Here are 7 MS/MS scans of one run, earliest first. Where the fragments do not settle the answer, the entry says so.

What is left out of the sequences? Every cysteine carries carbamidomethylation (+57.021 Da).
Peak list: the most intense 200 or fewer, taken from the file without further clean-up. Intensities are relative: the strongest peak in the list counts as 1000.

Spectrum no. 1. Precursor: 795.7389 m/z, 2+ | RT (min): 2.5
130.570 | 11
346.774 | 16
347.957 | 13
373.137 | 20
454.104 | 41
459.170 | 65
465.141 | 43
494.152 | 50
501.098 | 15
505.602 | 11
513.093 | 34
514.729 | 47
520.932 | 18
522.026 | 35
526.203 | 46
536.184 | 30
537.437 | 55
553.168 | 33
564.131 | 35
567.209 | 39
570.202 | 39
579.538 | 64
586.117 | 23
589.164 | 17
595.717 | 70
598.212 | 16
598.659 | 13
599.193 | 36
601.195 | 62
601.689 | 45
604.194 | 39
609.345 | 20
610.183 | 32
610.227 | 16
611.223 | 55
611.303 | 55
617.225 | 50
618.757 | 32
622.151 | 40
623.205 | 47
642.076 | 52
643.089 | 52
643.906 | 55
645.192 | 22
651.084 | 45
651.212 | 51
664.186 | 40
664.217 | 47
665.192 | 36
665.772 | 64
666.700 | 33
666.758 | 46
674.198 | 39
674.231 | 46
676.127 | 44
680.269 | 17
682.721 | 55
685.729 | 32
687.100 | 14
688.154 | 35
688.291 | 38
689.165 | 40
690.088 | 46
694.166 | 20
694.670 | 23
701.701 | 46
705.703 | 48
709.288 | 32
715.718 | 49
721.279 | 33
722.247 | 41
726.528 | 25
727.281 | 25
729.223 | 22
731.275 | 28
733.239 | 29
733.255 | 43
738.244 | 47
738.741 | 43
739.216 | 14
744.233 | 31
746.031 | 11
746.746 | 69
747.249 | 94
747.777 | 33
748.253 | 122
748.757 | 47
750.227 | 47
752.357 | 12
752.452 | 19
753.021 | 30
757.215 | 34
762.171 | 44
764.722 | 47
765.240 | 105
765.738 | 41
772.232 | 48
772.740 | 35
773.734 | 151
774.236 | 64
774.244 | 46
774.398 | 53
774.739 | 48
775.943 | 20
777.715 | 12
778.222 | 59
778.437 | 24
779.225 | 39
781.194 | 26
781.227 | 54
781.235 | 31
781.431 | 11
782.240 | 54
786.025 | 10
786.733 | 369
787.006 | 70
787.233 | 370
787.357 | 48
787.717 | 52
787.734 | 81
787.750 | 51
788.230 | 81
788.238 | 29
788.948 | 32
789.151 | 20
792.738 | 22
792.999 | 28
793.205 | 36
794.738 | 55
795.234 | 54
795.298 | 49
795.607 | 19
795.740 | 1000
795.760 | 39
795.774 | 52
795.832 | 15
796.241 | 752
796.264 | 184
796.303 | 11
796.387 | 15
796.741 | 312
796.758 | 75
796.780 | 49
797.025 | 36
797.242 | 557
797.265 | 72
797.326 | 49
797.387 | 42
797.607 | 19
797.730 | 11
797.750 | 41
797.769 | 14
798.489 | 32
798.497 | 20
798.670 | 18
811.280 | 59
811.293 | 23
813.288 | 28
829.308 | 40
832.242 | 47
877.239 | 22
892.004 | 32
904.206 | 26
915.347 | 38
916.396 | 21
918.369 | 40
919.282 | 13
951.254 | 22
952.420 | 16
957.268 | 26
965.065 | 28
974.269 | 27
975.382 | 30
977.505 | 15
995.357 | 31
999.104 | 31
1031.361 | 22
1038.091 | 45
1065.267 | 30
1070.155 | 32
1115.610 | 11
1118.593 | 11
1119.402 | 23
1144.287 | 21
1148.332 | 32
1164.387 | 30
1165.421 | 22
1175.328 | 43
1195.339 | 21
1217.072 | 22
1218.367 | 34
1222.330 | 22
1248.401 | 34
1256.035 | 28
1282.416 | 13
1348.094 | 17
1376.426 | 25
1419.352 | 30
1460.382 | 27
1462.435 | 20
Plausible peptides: no confident match

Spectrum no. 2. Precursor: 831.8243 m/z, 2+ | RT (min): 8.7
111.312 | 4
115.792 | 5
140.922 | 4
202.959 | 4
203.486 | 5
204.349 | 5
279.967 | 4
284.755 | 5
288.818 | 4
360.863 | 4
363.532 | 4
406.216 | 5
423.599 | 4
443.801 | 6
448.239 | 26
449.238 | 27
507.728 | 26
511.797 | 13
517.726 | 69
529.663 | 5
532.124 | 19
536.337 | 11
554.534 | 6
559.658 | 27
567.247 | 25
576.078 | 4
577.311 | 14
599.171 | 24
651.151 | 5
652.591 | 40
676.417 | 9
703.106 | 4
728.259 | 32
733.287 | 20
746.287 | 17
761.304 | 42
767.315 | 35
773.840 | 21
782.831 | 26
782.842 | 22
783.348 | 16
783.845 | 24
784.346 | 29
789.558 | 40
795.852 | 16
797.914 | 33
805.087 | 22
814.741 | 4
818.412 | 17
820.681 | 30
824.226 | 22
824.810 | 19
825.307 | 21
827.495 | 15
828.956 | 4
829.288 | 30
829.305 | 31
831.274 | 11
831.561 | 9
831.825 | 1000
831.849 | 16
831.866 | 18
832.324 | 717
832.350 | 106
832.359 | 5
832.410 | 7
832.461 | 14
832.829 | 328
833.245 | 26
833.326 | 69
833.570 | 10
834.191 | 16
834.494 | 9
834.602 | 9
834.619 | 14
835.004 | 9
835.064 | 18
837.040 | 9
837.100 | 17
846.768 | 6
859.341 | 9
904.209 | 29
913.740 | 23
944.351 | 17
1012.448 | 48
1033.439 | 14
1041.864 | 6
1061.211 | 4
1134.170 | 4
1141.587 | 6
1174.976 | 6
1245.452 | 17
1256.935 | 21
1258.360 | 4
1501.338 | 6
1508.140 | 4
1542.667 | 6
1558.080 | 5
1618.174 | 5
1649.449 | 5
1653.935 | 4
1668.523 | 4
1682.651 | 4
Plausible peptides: unknown

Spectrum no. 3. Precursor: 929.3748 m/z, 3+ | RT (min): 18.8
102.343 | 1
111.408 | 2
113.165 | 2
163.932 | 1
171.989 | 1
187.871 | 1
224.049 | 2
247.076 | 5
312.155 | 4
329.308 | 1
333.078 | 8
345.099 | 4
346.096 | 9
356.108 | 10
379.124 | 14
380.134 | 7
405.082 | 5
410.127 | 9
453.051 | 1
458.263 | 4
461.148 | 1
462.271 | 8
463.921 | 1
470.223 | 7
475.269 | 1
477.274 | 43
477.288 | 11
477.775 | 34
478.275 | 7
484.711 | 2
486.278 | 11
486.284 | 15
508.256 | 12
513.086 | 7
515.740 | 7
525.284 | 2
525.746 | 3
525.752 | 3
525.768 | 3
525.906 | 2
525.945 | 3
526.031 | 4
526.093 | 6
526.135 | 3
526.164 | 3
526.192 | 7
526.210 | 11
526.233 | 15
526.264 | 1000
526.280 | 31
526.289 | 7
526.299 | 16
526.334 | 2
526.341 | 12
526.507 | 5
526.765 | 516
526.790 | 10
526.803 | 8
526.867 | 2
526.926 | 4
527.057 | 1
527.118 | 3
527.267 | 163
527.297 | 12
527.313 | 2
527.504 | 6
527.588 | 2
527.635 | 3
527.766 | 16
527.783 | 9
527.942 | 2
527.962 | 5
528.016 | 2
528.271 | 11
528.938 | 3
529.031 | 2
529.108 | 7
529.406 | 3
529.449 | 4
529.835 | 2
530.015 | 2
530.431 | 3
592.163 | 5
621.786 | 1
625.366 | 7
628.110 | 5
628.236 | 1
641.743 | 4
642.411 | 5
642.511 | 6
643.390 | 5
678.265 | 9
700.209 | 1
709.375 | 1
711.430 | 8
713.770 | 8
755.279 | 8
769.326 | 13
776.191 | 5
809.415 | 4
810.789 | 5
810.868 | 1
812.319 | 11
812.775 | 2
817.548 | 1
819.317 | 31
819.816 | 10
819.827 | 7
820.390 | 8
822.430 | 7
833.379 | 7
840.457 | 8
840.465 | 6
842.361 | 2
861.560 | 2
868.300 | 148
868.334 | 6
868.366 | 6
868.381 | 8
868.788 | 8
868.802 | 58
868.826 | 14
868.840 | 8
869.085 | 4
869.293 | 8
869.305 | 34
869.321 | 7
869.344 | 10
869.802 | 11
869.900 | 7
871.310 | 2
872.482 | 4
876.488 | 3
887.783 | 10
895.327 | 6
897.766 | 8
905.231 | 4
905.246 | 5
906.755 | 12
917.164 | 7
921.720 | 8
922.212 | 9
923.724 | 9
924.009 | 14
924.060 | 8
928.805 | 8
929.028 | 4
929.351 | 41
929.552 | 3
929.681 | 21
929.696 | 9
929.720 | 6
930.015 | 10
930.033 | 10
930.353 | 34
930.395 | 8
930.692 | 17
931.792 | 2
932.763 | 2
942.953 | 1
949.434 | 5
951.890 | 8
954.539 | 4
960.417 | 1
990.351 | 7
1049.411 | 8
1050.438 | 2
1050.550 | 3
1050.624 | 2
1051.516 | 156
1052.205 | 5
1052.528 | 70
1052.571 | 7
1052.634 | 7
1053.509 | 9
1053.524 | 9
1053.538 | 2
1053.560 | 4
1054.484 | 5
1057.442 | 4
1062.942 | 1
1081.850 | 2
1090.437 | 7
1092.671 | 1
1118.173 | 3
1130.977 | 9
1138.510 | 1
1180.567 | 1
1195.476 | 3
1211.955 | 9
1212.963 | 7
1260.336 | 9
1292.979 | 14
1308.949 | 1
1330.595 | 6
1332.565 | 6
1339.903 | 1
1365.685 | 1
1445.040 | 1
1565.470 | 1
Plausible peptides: no reliable match

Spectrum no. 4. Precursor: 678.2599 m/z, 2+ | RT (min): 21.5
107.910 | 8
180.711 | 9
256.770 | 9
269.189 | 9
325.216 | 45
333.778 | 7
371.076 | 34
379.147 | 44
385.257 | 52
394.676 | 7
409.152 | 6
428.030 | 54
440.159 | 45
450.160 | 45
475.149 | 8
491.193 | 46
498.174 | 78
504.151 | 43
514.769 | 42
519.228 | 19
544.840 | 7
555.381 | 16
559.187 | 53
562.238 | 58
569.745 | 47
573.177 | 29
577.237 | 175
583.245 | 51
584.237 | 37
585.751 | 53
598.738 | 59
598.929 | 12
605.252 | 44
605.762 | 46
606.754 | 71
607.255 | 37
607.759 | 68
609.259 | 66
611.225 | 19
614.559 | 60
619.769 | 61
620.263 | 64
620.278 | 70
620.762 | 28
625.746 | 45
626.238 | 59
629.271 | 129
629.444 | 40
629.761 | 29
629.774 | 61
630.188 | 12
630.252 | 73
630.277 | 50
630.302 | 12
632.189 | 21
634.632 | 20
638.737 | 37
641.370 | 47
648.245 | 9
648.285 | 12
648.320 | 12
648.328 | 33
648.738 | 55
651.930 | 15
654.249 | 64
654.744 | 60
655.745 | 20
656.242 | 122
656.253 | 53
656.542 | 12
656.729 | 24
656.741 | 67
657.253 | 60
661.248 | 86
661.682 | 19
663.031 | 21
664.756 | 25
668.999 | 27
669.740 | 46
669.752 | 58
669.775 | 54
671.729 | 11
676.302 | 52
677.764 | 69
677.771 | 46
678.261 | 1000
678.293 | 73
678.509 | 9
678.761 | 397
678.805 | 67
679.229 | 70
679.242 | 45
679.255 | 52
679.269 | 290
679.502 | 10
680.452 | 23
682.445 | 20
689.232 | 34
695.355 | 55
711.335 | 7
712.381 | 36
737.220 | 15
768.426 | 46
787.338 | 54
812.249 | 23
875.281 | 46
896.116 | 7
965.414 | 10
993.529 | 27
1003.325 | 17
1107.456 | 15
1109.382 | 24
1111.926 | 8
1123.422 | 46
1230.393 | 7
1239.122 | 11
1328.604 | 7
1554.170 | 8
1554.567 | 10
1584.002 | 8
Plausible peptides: not identified

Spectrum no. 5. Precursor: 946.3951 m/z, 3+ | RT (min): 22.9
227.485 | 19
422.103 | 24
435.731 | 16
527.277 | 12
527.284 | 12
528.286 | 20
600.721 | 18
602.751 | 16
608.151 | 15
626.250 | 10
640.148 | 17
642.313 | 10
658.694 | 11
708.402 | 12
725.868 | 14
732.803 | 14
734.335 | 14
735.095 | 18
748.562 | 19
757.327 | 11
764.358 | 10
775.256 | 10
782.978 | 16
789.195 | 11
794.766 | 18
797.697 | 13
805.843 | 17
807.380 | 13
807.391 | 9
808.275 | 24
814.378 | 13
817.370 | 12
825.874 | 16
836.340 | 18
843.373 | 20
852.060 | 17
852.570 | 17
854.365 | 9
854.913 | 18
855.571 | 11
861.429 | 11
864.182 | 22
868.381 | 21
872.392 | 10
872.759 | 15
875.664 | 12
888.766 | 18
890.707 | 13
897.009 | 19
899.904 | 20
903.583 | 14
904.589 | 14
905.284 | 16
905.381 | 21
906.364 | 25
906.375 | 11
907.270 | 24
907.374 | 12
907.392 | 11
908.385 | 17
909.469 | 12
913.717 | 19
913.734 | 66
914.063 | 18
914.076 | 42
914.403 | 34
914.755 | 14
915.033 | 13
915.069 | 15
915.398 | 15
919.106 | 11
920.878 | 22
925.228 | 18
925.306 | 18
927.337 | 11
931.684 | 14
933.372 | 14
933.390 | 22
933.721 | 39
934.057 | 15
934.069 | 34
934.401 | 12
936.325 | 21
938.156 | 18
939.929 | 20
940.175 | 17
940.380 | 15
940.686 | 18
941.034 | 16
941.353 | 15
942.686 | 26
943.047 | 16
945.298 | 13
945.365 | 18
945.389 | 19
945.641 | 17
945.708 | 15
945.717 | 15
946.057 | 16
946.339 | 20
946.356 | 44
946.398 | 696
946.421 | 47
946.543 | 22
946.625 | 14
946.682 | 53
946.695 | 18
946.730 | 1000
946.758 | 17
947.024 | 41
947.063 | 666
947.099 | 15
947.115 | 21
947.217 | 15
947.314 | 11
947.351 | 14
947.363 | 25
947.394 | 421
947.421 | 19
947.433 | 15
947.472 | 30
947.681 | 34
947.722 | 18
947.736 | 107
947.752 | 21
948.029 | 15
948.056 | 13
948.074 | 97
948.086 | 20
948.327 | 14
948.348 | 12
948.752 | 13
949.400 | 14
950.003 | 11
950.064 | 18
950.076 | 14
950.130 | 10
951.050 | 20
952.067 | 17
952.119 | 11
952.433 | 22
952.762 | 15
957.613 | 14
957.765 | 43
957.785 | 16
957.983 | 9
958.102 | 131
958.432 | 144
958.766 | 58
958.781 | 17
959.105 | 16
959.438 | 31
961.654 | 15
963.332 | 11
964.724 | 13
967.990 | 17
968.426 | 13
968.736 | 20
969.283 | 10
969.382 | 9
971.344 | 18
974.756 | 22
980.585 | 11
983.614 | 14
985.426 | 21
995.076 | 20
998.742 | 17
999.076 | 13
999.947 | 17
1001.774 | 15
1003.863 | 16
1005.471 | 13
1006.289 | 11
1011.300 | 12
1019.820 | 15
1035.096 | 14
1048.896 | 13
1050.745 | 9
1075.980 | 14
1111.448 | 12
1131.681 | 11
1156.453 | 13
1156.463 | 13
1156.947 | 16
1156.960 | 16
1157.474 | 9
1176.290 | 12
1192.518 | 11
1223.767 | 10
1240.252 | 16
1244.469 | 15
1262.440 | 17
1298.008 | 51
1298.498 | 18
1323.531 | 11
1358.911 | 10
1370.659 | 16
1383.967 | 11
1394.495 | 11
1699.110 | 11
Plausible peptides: no peptide assigned

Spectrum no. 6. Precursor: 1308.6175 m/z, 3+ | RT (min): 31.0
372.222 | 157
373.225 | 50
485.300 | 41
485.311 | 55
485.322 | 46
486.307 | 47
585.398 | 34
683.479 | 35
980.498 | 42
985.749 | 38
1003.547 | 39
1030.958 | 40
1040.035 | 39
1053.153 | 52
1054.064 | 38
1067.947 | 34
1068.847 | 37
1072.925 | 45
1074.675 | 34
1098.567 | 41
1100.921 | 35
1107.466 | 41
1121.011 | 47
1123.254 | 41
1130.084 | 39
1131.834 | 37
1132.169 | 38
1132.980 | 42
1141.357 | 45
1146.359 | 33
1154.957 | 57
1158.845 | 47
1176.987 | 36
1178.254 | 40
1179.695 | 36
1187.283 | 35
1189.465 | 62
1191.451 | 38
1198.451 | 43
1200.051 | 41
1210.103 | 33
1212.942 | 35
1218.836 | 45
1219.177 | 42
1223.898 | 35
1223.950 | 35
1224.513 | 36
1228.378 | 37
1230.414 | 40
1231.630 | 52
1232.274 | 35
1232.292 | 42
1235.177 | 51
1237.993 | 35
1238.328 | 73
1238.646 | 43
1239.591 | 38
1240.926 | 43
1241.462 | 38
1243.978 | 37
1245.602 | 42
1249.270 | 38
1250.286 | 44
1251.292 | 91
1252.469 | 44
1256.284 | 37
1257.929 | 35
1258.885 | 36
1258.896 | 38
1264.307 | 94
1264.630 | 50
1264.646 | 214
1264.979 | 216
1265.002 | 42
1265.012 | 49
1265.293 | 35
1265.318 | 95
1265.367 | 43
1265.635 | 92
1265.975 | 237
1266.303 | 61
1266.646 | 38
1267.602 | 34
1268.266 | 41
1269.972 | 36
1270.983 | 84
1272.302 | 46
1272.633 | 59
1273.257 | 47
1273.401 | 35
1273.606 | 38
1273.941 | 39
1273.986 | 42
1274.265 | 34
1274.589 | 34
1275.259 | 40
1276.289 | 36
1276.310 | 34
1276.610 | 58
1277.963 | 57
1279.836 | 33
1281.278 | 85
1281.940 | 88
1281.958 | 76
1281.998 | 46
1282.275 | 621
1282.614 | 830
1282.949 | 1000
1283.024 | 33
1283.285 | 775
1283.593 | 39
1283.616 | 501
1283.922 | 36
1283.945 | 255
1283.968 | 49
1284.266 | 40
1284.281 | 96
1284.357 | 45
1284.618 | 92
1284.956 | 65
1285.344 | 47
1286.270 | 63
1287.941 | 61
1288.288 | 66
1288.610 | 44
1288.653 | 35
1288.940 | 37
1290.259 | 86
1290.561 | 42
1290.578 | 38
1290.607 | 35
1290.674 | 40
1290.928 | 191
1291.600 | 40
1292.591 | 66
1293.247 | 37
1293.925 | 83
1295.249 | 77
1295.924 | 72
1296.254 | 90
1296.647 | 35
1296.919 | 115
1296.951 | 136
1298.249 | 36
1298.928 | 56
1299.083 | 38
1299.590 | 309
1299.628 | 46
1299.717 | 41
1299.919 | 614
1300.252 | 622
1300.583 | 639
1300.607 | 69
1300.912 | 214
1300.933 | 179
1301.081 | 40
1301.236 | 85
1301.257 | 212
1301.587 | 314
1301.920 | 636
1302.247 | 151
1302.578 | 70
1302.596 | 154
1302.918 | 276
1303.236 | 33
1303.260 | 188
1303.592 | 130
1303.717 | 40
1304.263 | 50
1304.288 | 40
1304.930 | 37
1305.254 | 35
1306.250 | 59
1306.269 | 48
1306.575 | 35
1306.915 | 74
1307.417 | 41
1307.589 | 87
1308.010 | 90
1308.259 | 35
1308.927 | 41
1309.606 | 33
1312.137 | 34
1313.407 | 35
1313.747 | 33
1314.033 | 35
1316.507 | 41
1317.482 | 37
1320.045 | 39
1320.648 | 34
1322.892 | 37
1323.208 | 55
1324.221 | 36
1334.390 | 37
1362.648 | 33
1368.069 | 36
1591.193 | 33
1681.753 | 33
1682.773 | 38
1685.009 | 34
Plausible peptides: no peptide assigned

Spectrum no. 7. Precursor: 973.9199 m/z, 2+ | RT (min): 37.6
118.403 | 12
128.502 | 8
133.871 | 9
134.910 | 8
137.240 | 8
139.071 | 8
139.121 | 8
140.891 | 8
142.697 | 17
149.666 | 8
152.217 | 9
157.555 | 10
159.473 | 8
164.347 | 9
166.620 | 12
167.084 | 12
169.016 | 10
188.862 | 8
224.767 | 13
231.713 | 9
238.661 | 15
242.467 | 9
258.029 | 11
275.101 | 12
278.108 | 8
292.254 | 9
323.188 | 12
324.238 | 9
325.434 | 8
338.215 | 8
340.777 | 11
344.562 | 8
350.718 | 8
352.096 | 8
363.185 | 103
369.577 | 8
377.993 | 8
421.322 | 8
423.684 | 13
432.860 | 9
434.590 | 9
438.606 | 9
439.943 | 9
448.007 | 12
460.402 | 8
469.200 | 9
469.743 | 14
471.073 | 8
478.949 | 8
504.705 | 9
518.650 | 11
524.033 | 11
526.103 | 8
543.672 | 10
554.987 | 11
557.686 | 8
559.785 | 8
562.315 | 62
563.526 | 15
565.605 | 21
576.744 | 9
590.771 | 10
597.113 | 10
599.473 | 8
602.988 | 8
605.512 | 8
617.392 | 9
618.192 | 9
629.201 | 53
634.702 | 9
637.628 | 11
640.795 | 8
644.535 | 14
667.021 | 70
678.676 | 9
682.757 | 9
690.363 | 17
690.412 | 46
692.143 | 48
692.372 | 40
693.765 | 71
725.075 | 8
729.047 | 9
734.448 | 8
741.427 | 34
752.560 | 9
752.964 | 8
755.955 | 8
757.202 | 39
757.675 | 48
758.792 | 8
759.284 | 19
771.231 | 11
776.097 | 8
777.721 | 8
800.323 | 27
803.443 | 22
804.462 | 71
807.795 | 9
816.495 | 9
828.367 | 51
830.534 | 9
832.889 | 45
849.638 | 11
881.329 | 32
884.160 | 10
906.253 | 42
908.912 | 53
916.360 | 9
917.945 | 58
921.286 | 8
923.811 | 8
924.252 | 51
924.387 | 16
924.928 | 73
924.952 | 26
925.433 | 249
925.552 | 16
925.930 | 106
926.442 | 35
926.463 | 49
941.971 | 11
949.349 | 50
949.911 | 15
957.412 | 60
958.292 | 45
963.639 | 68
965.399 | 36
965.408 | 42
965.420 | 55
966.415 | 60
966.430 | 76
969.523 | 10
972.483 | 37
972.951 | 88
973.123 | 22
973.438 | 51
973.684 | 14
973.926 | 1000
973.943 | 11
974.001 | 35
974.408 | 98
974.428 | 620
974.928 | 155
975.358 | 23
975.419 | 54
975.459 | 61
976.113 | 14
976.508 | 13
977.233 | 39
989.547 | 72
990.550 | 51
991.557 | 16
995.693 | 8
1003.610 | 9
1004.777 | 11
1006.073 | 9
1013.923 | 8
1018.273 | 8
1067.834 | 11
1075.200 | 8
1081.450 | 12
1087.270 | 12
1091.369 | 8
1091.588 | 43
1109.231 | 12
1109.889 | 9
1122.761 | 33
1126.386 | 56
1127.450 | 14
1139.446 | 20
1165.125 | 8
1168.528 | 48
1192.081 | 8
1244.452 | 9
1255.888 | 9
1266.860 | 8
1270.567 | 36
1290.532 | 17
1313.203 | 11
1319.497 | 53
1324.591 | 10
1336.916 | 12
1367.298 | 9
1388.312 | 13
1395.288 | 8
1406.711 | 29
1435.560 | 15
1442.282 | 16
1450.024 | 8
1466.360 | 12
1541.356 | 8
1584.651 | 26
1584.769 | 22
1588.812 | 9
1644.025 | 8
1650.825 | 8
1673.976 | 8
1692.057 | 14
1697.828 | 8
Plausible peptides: unidentified

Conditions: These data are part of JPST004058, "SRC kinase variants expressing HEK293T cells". The material is from Homo sapiens. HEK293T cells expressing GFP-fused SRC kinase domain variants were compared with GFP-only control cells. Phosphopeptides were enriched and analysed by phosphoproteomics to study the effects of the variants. Sample conditions: strain: HEK293T; material: cell lysate; extract: TiO2 phosphopeptide enrichment. The sample was digested using trypsin.